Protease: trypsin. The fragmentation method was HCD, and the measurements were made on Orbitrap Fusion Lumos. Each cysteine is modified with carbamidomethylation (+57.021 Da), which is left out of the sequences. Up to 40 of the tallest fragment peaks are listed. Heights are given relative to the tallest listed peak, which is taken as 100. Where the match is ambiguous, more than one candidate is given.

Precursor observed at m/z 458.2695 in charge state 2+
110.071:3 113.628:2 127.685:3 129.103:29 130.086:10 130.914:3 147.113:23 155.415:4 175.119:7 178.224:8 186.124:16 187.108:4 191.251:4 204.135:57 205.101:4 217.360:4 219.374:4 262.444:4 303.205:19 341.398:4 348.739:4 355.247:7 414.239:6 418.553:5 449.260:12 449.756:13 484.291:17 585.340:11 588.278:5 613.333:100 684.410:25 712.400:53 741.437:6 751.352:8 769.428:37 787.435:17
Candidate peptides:
1. RVVEEVGK (prob. 0.98)
Modifications: none; Molecular formula: C39H70N12O13; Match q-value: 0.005; Precursor neutral mass: 914.524 Da
Peak assignments:
- y_1-H2O, 129.103
- y_1-NH3, 130.086
- y_1, 147.113
- y_2-H2O, 186.124
- y_2-NH3, 187.108
- y_2, 204.135
- y_3, 303.205
- b_3, 355.247
- y_4-H2O, 414.239
- prec-H2O(2+), 449.260
- prec-NH3(2+), 449.756
- b_4, 484.291
- a_5, 585.340
- b_5, 613.333
- a_6, 684.410
- b_6, 712.400
- b_7, 769.428